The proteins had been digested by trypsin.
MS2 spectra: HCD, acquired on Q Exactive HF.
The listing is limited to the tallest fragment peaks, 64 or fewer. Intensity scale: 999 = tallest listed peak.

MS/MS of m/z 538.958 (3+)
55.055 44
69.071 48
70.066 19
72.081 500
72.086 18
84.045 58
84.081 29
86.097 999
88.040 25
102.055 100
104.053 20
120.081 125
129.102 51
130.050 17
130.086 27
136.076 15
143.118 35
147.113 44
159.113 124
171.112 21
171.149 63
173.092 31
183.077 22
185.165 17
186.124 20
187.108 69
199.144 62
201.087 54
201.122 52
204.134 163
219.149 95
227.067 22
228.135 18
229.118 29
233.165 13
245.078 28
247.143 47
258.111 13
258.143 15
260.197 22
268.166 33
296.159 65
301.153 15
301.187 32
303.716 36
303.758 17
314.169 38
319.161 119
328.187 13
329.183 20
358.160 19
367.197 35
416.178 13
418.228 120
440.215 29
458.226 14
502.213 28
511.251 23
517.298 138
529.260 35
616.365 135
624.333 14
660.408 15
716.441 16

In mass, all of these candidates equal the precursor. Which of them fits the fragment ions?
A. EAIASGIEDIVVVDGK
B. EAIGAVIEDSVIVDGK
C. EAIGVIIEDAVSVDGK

Final answer: A, EAIASGIEDIVVVDGK.

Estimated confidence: almost certain
Fragment annotation: {"72.081": "imm V", "84.045": "imm E-H2O", "84.081": "imm K-NH3", "86.097": "imm L/I", "88.040": "imm D", "102.055": "a1+", "129.102": "y1-H2O+", "130.086": "y1-NH3+", "143.118": "GI-CO internal", "147.113": "y1+", "171.112": "GI internal", "171.149": "VV-CO internal", "173.092": "a2+", "183.077": "b2-H2O+", "186.124": "y2-H2O+", "187.108": "y2-NH3+", "199.144": "VV internal", "201.087": "b2+", "201.122": "DI-CO internal", "204.134": "y2+", "227.067": "ED-H2O internal", "229.118": "DI internal", "245.078": "ED internal", "258.143": "SGI internal", "296.159": "b3-H2O+", "301.153": "y3-H2O+", "314.169": "b3+", "319.161": "y3+", "328.187": "DIV internal", "329.183": "IASG internal", "358.160": "IED internal", "367.197": "b4-H2O+", "418.228": "y4+", "511.251": "b6-H2O+", "517.298": "y5+", "529.260": "b6+", "616.365": "y6+", "624.333": "b7-H2O+"}